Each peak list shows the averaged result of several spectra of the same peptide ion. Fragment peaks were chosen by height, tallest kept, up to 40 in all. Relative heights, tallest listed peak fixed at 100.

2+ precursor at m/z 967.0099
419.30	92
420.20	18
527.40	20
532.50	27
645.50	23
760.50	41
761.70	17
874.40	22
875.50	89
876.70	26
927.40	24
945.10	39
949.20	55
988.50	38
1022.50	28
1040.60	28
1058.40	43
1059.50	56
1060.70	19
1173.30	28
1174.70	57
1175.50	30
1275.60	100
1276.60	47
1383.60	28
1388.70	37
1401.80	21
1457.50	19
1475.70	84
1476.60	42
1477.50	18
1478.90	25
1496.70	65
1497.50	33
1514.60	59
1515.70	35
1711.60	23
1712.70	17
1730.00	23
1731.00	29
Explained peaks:
y4 419.30
y5 532.50
y6 645.50
y7 760.50
y8 875.50
y9 988.50
y10 1059.50
y11 1174.70
y12 1275.60
y13 1388.70
y14 1475.70
b9 874.40
b11 1058.40
b14 1401.80
b15 1514.60
b17 1730.00
b6-H2O 527.40
b10-H2O 927.40
b11-H2O 1040.60
b14-H2O 1383.60
b15-H2O 1496.70
y4 13C 420.20
y10 13C 1060.70
y11 13C 1175.50
y12 13C 1276.60
y14 13C 1476.60
b15-H2O 13C 1497.50
b15 13C 1515.70
b17 13C 1731.00
Candidate: SSIGISLTDALDDLISQGK, probability 99%
Molecular formula: C82H141N21O32; Calculated monoisotopic mass: 1932.0052 Da; Explained intensity: 81%; Bond coverage: 12 of 18; Protein: Transcription initiation factor IIA subunit 2 (toa2, O74948); Protein positions: 11-29; Protein's organism: Schizosaccharomyces pombe; Stretches of unproven order: S1-I5, S16-Q17, G18-K19

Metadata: Origin (species): Schizosaccharomyces pombe. The data were collected using CID fragmentation. MS2 resolution: low (0.5 m/z tolerance).